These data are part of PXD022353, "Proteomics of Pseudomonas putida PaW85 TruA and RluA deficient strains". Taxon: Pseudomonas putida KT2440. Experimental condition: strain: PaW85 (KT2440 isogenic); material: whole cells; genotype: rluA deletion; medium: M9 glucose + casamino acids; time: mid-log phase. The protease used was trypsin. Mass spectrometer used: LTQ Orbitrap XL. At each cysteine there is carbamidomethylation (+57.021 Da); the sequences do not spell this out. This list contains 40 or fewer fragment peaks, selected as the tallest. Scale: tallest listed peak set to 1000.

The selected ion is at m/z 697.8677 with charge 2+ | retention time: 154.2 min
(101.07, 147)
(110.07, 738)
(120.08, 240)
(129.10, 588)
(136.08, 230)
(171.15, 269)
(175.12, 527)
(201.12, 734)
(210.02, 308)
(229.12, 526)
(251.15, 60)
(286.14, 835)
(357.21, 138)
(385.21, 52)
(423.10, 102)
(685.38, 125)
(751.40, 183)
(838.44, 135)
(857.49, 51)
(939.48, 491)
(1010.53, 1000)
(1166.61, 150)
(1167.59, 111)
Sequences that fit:
- DIGVATSTTNLFR (confident)
Formula: C60H99N17O21 | Error: +0.5 ppm | Cleavages seen: 7 of 12 | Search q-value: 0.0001 | Source protein: Drug resistance transporter, EmrB/QacA family (PP_1388, Q88N28) | Organism: Pseudomonas putida | Observed mass: 1393.721 Da
Assigned peaks: {"175.12": "y1 +R", "751.40": "y6", "838.44": "y7 +S", "939.48": "y8 +T", "1010.53": "y9 +A", "1166.61": "y11 +GV", "229.12": "b2 +DI", "286.14": "b3 +G", "385.21": "b4 +V", "201.12": "a2", "357.21": "a4", "120.08": "immonium F"}